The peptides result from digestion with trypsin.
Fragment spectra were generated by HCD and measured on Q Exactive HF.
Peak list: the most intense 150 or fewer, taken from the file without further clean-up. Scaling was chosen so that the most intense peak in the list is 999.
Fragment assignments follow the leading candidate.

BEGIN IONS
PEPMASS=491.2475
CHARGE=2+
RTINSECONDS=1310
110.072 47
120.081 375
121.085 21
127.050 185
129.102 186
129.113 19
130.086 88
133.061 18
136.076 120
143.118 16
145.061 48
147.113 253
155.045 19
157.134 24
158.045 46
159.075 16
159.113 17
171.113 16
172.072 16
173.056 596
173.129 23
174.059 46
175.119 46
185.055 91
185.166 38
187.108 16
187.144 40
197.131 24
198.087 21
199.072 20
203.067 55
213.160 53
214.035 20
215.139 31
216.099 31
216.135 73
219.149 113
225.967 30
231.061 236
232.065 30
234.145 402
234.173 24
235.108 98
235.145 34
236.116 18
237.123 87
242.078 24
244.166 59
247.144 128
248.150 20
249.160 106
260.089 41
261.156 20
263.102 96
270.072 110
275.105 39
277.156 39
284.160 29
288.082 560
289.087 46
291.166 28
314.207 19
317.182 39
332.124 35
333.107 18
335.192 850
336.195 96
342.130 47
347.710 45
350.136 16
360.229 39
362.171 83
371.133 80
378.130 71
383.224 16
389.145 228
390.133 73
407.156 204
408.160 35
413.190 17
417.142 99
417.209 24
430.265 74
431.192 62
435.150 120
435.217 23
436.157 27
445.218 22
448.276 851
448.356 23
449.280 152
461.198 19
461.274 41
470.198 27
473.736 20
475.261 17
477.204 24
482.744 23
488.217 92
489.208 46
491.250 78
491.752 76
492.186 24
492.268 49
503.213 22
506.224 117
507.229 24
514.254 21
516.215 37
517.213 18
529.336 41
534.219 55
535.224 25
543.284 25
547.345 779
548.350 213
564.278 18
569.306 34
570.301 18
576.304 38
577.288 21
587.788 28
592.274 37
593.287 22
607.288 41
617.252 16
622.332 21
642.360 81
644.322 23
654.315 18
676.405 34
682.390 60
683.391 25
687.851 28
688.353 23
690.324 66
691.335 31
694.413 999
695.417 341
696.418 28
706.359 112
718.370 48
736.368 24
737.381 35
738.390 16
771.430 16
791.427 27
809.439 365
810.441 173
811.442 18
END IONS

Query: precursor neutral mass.
980.480 Da, where the mass equals 2 times (m/z − 1.00728).

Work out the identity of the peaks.
147.113: y1; 234.145: y2; 335.192: y3; 448.276: y4; 547.345: y5; 694.413: y6; 347.710: y6 2+; 809.439: y7; 173.056: b2; 288.082: b3; 435.150: b4; 534.219: b5; 129.102: y1-H2O; 130.086: y1-NH3; 216.135: y2-H2O; 317.182: y3-H2O; 430.265: y4-H2O; 529.336: y5-H2O; 676.405: y6-H2O; 791.427: y7-H2O; 155.045: b2-H2O; 270.072: b3-H2O; 417.142: b4-H2O; 145.061: a2; 260.089: a3; 407.156: a4; 506.224: a5; 491.250: parent 2+; 185.166: VI-CO internal; 187.144: IT-CO internal; 203.067: N(+0.98)D-CO internal; 213.160: VI internal; 215.139: IT internal; 219.149: FV-CO internal; 231.061: N(+0.98)D internal; 235.108: DF-CO internal; 247.144: FV internal; 263.102: DF internal; 314.207: VIT internal; 360.229: FVI internal; 362.171: DFV internal; 378.130: N(+0.98)DF internal; 461.274: FVIT internal; 120.081: immonium F; 121.085: immonium F 13C; 174.059: b2 13C; 232.065: N(+0.98)D internal 13C; 248.150: FV internal 13C; 289.087: b3 13C; 336.195: y3 13C; 408.160: a4 13C; 436.157: b4 13C; 449.280: y4 13C; 491.752: parent 2+ 13C; 507.229: a5 13C; 535.224: b5 13C; 548.350: y5 13C; 695.417: y6 13C; 696.418: y6 13C2; 810.441: y7 13C; 811.442: y7 13C2

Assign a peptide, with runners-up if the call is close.
GN(+0.98)DFVITSK - 0.95